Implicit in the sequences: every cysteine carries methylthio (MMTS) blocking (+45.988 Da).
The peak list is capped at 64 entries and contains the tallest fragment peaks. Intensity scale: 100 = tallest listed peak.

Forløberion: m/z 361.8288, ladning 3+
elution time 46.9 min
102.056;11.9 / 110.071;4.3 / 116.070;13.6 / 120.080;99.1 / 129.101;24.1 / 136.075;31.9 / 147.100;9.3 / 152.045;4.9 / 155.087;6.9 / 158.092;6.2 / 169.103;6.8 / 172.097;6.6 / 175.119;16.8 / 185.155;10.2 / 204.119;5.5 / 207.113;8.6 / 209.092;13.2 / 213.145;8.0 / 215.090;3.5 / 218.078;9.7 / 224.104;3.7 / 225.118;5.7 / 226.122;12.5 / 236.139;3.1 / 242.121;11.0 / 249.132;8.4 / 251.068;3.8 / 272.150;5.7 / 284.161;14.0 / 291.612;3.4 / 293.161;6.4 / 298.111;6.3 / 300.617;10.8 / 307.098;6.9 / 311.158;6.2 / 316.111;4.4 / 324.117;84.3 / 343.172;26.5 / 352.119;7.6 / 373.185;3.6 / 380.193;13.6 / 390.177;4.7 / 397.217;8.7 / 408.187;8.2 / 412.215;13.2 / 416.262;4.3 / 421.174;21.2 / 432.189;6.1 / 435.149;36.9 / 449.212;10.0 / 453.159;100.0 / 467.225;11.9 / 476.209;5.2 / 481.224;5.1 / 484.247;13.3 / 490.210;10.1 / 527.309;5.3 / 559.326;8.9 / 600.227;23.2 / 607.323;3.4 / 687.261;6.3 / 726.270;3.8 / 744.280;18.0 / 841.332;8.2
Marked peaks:
175.119: y1 +R
324.117: y2 +C
453.159: y3 +E
600.227: y4 +F
300.617: y4²⁺
687.261: y5 +S
744.280: y6 +G
841.332: y7 +P
421.174: y7²⁺
397.217: b4
484.247: b5 +S
158.092: y1-NH3
435.149: y3-H2O
218.078: y3-H2O²⁺
291.612: y4-H2O²⁺
726.270: y6-H2O
476.209: y8-H2O²⁺
226.122: b2-NH3
380.193: b4-NH3
467.225: b5-NH3
102.056: imm. E
120.080: imm. F
Peptide: NKPGSFECR
Reliability: 99%
Could also be: none
Formula: C44H70N14O14S2
Cleavages seen: 7 of 8
Source protein: EGF-like domain-containing protein (HPBE_LOCUS13416, A0A183FXV5)
Location: 207-215
Taxon: Heligmosomoides polygyrus
Precursor neutral mass: 1082.465 Da
Residues the ladder does not order: N1-K2

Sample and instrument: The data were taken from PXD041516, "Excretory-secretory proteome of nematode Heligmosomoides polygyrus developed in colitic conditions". The sample derives from Heligmosomoides polygyrus bakeri. Proteolytic enzyme: trypsin. The instrument was LTQ Orbitrap Elite.